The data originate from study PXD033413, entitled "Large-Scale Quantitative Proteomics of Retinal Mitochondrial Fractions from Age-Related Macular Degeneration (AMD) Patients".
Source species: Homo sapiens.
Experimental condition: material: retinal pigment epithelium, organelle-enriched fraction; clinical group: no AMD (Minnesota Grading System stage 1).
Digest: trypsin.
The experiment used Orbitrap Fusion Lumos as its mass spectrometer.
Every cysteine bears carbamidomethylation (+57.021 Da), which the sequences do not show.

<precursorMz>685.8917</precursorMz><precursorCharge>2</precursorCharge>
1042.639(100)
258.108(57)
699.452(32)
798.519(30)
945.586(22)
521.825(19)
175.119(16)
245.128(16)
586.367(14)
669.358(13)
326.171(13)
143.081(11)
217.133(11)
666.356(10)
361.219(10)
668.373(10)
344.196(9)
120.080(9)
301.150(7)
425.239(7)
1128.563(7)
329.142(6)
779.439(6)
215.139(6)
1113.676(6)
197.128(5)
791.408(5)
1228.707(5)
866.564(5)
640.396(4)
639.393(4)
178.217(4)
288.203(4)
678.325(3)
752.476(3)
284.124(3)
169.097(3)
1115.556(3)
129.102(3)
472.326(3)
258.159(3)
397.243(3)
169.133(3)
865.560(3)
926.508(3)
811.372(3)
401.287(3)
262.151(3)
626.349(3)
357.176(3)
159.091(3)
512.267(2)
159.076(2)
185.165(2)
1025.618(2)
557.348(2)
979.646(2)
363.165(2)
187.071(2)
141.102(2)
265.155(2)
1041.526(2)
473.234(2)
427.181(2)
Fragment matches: y1 +R at 175.119, y2 +I at 288.203, y3 +I at 401.287, y4 +A at 472.326, y5 +N at 586.367, y6 +I at 699.452, y7 +V at 798.519, y8 +F at 945.586, y9 +P at 1042.639, y9++ at 521.825, y10 +A at 1113.676, y11 +D at 1228.707, b2 +AA at 143.081, b3 +D at 258.108, b4 +A at 329.142, y9-NH3 at 1025.618, a4 at 301.150, internal-AP-CO at 141.102, internal-AD-CO at 159.076, internal-AP at 169.097, internal-AD at 187.071, internal-PF-CO at 217.133, internal-PF at 245.128, internal-DAP at 284.124, internal-PFV at 344.196, F immonium at 120.080
Best candidate: AADAPFVINAIIR (99%)
Modifications: none
Formula: C63H103N17O17
Theoretical neutral mass: 1369.7718 Da
Bond coverage: 11 of 12
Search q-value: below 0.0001
Species: Homo sapiens
Precursor neutral mass: 1369.769 Da
Order not shown by the fragments: none
Likely also present: ELSDFISYLQR (2+, m/z 685.85): y5 at 666.356, y6 at 779.439, y7 at 926.508, y9 at 1128.563